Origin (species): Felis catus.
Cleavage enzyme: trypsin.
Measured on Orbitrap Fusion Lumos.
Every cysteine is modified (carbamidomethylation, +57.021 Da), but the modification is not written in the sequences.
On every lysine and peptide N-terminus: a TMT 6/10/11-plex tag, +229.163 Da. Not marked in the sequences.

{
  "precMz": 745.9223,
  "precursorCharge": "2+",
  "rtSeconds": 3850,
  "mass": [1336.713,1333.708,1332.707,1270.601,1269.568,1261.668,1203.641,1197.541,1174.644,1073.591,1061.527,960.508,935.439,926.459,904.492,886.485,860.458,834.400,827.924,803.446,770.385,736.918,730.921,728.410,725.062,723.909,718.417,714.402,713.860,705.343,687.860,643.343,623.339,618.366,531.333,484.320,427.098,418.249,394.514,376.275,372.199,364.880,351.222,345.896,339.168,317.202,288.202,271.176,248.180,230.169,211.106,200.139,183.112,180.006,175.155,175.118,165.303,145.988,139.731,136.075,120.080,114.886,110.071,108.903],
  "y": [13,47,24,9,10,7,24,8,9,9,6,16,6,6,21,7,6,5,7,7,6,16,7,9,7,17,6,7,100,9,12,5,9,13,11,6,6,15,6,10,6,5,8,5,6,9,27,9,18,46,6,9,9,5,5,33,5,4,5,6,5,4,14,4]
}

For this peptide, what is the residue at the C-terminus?
Residue: arginine (R).

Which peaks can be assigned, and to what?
{"y1": 175.118, "y2": 288.202, "y9": 960.508, "y10": 1073.591, "y11": 1174.644, "b1": 317.202, "b2": 418.249, "b3": 531.333, "b4": 618.366, "b6": 803.446, "b7": 904.492, "b10": 1203.641, "y2-NH3": 271.176, "b5-H2O": 728.410, "b7-H2O": 886.485, "prec-H2O^2+": 736.918, "intact tag": 230.169}

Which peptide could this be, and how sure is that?
- STLSQGTLGELR, probability 99%

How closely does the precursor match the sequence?
Referenced to the computed m/z of 745.9224, the error is -0.2 ppm.

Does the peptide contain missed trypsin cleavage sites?
Zero.

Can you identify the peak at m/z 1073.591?
You are looking at y10 at m/z 1073.591, which corresponds to the last 10 residues (LSQGTLGELR), charge 1+.